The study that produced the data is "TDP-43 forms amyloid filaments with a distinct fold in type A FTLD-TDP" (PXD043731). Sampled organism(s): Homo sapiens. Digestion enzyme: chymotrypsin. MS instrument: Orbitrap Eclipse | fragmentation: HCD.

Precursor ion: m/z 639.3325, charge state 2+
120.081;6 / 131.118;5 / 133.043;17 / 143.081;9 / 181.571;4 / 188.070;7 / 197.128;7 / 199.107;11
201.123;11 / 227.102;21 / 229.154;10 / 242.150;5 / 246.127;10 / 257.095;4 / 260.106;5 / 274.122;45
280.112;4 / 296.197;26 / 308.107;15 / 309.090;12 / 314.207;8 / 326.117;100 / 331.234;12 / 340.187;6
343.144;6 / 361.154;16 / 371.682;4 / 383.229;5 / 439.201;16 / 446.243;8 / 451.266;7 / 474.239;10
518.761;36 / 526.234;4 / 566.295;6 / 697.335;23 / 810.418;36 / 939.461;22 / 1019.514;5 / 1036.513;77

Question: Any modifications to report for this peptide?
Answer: The answer is no.

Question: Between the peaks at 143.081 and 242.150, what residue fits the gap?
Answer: The spacing of 99.069 matches valine (V), whose residue mass is 99.068.

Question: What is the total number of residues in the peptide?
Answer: The peptide is 11 residues long.

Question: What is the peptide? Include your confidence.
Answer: AAVPEIMDRIY
ID confidence: high, 99%

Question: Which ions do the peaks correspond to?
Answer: b2 = 143.081, b3 = 242.150, internal PEI = 340.187, y3 = 451.266, y8^2 = 518.761, y4 = 566.295, y5 = 697.335, y6 = 810.418, y7 = 939.461, y8 = 1036.513

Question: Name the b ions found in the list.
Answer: b2 and b3.

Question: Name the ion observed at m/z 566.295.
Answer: The peak at m/z 566.295 belongs to y4, i.e. the last 4 residues (DRIY), charge 1+.

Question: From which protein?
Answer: Fatty acid CoA ligase Acsl3 (ACSL3, O95573), residues 381 to 391; number of other genes with the same peptide: 1.